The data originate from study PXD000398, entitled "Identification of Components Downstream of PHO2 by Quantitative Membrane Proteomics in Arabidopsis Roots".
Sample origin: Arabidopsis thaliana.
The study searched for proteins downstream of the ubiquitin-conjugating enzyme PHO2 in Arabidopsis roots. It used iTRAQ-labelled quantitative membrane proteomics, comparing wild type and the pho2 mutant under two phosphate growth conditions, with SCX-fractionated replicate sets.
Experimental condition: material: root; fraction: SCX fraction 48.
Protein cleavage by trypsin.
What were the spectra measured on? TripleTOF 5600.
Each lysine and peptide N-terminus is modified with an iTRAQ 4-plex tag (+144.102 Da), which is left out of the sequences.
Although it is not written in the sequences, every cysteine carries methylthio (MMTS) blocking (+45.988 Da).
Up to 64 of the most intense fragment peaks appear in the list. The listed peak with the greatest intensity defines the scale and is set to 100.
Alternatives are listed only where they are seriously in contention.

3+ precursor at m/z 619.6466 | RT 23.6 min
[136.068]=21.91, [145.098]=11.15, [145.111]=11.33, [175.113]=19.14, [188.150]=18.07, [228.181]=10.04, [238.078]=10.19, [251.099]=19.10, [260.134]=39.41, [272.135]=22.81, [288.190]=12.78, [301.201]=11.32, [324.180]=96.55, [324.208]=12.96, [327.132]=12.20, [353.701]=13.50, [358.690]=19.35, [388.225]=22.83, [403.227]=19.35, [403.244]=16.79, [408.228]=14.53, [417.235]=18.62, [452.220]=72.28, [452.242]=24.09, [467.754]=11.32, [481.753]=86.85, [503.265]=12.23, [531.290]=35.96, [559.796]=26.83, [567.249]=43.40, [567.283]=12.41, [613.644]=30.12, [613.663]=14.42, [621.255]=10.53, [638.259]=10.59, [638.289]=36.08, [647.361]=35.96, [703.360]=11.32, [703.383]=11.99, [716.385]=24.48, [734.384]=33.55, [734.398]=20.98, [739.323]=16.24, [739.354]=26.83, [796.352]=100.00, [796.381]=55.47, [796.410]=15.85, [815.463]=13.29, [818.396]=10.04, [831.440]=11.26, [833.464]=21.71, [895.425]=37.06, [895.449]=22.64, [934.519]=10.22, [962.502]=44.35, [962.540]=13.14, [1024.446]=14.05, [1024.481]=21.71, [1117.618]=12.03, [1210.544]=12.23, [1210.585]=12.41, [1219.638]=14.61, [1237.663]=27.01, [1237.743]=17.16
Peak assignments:
  452.22 y3
  567.25 y4
  638.29 y5
  739.32 y6
  796.35 y7
  895.43 y8
  1024.48 y9
  1210.59 y11
  260.13 b1
  647.36 b3
  324.18 b3^2+
  734.40 b4
  833.46 b5
  417.24 b5^2+
  962.50 b6
  481.75 b6^2+
  531.29 b7^2+
  559.80 b8^2+
  1219.64 b9
  703.36 b11^2+
  272.14 y2-17
  621.26 y5-17
  716.39 b4-18
  358.69 b4-18^2+
  815.46 b5-18
  408.23 b5-18^2+
  613.64 p-18^3+
  145.11 whole tag
Peptide matches: {"DKDSVEVGTADYNR": 0.99}
Mods: only the fixed ones
Precursor error: +1.3 ppm
Explained intensity: 61%
Bond coverage: 10 of 13
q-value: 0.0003
Residues whose order the peaks leave open: K2-D3, Y12-R14